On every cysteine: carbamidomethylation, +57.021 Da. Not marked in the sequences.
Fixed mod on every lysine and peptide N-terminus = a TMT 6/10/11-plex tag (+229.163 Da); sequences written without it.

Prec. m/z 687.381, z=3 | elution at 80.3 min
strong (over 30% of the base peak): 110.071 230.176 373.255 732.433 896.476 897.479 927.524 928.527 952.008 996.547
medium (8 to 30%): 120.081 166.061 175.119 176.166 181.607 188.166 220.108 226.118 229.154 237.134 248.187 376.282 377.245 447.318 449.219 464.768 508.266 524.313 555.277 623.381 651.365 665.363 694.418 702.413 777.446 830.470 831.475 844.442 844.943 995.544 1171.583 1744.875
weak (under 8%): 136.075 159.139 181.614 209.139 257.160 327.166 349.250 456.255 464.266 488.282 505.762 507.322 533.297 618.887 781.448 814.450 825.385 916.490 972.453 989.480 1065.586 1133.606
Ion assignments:
y1: 175.119
y3: 373.255
y4: 488.282
y6: 702.413
y7: 831.475
y8: 928.527
y8^2: 464.768
y9: 1065.586
y9^2: 533.297
b1: 377.245
b2: 524.313
b3: 623.381
b4: 694.418
b5: 781.448
b6: 896.476
b7: 995.544
b13^2: 844.442
y2-17: 257.160
y7-17: 814.450
y8-17^2: 456.255
a1: 349.250
int DVHP: 449.219
Imm-H: 110.071
Imm-F: 120.081
b13^2 13C: 844.943
b6 13C: 897.479
Interpretation: FFVASDVHPQ[+0.9840]TLDVVR
Certainty: favoured
Next best: FFVASDVHPQTLDVVR with an M+1 precursor, outside chance
From protein: Glycine dehydrogenase (decarboxylating) (gcvP, Q8XD33)
Neutral mass: 2059.121 Da

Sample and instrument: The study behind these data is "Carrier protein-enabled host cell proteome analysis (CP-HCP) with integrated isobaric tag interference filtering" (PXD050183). Origin (species): Escherichia coli. Experimental condition: strain: DH5-alpha; material: cell lysate digest; medium: LB broth. Proteins were cut into peptides with trypsin. Fragmentation was carried out by HCD, with Orbitrap Fusion as the instrument.